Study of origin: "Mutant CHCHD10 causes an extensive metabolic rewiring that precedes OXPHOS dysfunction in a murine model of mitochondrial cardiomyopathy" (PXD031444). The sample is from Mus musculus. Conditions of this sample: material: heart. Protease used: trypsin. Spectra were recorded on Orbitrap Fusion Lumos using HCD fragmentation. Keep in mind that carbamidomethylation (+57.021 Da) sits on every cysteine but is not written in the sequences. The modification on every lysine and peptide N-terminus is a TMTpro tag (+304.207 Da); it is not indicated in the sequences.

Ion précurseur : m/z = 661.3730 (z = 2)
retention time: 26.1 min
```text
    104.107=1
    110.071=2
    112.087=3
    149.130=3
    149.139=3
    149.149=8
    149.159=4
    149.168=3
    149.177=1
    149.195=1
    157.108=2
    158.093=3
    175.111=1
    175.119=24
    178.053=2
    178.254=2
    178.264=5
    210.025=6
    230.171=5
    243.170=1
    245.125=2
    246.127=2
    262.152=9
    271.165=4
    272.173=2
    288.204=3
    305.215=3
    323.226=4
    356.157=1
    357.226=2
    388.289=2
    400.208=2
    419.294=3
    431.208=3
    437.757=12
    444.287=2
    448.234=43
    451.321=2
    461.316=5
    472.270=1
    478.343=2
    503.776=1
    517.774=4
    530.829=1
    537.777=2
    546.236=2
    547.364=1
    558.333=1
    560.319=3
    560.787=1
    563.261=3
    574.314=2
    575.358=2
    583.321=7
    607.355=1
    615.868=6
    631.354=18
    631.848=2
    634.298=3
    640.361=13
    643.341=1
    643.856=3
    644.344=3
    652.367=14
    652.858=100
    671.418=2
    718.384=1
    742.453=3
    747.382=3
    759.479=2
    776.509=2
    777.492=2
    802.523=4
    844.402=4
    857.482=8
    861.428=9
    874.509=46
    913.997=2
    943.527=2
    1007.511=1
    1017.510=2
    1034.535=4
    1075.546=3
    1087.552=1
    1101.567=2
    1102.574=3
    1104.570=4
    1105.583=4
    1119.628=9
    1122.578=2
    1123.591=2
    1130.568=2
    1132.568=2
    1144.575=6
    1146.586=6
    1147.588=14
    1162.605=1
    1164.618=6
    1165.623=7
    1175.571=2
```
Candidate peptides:
* RNLADCLR: 0.99
Mods: only the fixed ones
Precursor mass error: +4.3 ppm
Share of listed intensity explained: 56%
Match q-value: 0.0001
Protein's organism: Mus musculus
Measured neutral mass: 1320.731 Da
Fragment annotation: 652.858 is precursor-NH3++, 874.509 is b5+, 448.234 is y3+, 175.119 is y1+, 652.367 is precursor-H2O++, 437.757 is b5++, 861.428 is y7+, 857.482 is b5-NH3+, 461.316 is b1+, 517.774 is b6++, 844.402 is y7-NH3+, 1034.535 is b6+, 158.093 is y1-NH3+, 747.382 is y6+, 742.453 is b4-NH3+, 288.204 is y2+, 305.215 is intact tag, 112.087 is immonium R-NH3, 563.261 is y4+, 634.298 is y5+, 574.314 is b7++, 1017.510 is b6-NH3+, 575.358 is b2+, 671.418 is b3-NH3+, 157.108 is y1-H2O+, 759.479 is b4+, 546.236 is y4-NH3+, 558.333 is b2-NH3+, 547.364 is a2+